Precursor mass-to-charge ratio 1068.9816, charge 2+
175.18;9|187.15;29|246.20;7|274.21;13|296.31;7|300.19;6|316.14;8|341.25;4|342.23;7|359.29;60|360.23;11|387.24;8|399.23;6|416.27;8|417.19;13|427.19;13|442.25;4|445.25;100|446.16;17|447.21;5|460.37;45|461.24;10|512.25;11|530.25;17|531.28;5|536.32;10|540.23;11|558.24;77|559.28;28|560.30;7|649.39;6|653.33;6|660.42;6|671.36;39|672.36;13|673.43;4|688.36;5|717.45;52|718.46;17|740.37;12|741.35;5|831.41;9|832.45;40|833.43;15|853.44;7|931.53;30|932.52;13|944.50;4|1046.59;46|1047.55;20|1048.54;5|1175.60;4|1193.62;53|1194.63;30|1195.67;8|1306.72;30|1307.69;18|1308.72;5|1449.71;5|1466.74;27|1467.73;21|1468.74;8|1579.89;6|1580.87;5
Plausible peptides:
* C(+39.99)DGEILC(+57.02)LFDVDGTVTPSR (0.70)
Peak identities: 175.18 [y1]; 316.14 [b3]; 341.25 [y3-H2O]; 342.23 [y3-NH3]; 359.29 [y3]; 360.23 [y3 iso1]; 417.19 [a4]; 427.19 [b4-H2O]; 442.25 [y4-H2O]; 445.25 [b4]; 446.16 [b4 iso1]; 460.37 [y4]; 461.24 [y4 iso1]; 530.25 [a5]; 540.23 [b5-H2O]; 558.24 [b5]; 653.33 [b6-H2O]; 660.42 [y6]; 671.36 [b6]; 672.36 [b6 iso1]; 717.45 [y7]; 718.46 [y7 iso1]; 831.41 [b7]; 832.45 [y8]; 833.43 [y8 iso1]; 931.53 [y9]; 932.52 [y9 iso1]; 944.50 [b8]; 1046.59 [y10]; 1047.55 [y10 iso1]; 1175.60 [y11-H2O]; 1193.62 [y11]; 1194.63 [y11 iso1]; 1306.72 [y12]; 1307.69 [y12 iso1]; 1466.74 [y13]; 1467.73 [y13 iso1]; 1579.89 [y14]; 1580.87 [y14 iso1]

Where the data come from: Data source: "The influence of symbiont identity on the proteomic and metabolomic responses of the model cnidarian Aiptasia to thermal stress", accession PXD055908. Sample species: Exaiptasia diaphana. Digestion: trypsin. Fragmentation by HCD; spectra measured on Orbitrap Fusion Lumos. Fragment tolerance: 0.5 m/z.